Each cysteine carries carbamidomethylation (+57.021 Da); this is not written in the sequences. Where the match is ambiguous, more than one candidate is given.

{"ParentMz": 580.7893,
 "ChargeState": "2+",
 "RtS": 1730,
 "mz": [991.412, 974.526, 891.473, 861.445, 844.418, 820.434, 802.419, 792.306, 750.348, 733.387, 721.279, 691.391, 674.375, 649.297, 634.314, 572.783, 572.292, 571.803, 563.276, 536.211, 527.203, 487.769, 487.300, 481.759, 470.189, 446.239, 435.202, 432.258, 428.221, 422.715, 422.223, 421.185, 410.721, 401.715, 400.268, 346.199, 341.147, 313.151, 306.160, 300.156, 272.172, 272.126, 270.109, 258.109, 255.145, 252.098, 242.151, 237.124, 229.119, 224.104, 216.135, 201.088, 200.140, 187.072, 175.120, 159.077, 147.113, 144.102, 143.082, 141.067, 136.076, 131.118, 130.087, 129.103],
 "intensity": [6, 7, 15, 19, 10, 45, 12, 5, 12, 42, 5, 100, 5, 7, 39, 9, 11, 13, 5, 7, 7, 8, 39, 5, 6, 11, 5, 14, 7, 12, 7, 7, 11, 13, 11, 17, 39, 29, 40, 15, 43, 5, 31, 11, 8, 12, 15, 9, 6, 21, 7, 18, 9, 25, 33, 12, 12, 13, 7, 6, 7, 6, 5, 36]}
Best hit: [-17.0265]-QSAAEGFSKPR
Confidence: 99%
Also possible: none
Mods: cyclisation to pyroglutamate on the N-terminus
Chemical formula: C50H77N15O17
Share of listed intensity explained: 55%
Species: Bombyx mori
Order taken from the database: Q1-S2, G6-F7
Peaks accounted for: internal SA-H2O (141.067) | internal AA (143.082) | internal SA (159.077) | y1 (175.120) | internal EG (187.072) | internal AE (201.088) | internal SK (216.135) | b3-H2O (252.098) | y2-NH3 (255.145) | internal AEG (258.109) | b3 (270.109) | internal AAE (272.126) | y2 (272.172) | a4 (313.151) | b4 (341.147) | y6++ (346.199) | y3 (400.268) | y7-H2O++ (401.715) | y7++ (410.721) | y8++ (446.239) | b5 (470.189) | y9++ (481.759) | y4 (487.300) | y6 (691.391) | y7-H2O (802.419) | y7 (820.434) | y8 (891.473)

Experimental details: Taxonomy: Bombyx mori. Conditions of this sample: material: whole animal; time: pupa, day 3 post-pupation; stage: pupa. Digestion protease: trypsin. Data were collected with HCD fragmentation on Orbitrap Exploris 480.